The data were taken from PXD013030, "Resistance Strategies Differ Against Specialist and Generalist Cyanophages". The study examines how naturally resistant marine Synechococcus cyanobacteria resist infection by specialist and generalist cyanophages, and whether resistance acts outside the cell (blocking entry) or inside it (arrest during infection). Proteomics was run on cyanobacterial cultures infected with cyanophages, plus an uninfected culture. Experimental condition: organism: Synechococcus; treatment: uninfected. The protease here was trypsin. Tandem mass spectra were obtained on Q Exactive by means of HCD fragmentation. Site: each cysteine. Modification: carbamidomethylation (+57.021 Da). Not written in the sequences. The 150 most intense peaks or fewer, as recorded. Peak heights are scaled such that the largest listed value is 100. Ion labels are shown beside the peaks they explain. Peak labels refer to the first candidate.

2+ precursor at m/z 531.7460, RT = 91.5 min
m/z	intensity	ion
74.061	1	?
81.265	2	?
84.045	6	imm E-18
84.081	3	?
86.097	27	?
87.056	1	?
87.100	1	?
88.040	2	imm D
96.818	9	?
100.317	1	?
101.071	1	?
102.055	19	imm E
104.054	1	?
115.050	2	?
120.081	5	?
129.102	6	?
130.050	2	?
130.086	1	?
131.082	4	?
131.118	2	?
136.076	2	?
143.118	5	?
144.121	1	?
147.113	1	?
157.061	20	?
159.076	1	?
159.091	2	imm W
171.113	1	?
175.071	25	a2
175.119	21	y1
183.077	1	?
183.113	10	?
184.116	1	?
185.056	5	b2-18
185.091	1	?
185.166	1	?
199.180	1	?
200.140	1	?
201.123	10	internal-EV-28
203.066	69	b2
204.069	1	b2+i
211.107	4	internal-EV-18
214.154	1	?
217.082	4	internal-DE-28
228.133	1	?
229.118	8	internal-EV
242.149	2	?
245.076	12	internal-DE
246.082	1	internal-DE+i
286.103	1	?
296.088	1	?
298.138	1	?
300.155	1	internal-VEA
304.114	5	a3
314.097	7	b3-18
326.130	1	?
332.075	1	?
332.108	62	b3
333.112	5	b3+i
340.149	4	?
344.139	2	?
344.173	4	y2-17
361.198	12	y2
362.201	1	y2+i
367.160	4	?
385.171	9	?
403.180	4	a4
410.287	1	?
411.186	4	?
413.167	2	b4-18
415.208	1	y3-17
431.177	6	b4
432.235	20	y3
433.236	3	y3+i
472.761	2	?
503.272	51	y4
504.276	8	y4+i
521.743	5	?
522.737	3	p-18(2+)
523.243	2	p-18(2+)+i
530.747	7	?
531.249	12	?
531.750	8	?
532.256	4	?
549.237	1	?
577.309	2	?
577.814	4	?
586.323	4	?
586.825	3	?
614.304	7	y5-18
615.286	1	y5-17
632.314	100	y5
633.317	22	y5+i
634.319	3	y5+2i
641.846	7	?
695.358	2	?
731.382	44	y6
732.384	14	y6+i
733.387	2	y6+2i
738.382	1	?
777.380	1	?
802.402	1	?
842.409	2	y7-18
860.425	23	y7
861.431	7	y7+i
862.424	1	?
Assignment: SDEVEAAWR
Est. probability: 99%
Next best: none found
Mods: none | Chemical formula: C45H67N13O17 | Precursor mass error: -0.3 ppm | Explained intensity: 74% | Cleavages seen: 7 of 8 | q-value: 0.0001 | Precursor neutral mass: 1061.477 Da